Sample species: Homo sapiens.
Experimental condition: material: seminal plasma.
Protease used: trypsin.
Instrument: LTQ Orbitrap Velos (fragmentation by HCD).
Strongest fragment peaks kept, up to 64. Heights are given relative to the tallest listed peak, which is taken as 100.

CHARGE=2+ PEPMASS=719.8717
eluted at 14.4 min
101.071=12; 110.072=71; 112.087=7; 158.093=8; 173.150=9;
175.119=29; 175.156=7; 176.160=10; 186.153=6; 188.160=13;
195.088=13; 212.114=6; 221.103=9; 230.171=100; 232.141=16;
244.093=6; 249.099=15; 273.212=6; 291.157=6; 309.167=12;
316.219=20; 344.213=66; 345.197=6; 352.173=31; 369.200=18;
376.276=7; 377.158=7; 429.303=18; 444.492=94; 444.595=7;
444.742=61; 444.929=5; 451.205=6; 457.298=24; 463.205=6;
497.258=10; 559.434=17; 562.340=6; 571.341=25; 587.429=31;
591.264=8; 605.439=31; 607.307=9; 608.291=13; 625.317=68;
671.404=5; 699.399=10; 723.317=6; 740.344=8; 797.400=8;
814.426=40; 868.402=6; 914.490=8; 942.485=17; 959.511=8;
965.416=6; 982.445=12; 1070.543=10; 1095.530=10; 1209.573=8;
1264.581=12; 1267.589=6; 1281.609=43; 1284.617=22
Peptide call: [+229.1629]-NLNQDQQHGR
ID confidence: secure
PTMs: a TMT 6/10/11-plex tag on the N-terminus | Monoisotopic mass: 1437.7276 Da | Precursor error: +0.9 ppm | Bonds covered: 9 of 9 | Species: Homo sapiens | Precursor neutral mass: 1437.729 Da
Ions assigned: immonium Q 101.071 | immonium H 110.072 | immonium R-17 112.087 | y1-17 158.093 | y1 175.119 | int. HG 195.088 | tag ion 230.171 | y2 232.141 | int. QD 244.093 | a1 316.219 | b1 344.213 | y3-17 352.173 | y3 369.200 | a2 429.303 | int. QQHG 451.205 | b2 457.298 | y4 497.258 | b3 571.341 | y5-17 608.291 | y5 625.317 | a4 671.404 | b4 699.399 | y6-17 723.317 | y6 740.344 | b5-17 797.400 | b5 814.426 | y7 868.402 | a6 914.490 | b6 942.485 | y8-17 965.416 | y8 982.445 | b7 1070.543 | y9 1095.530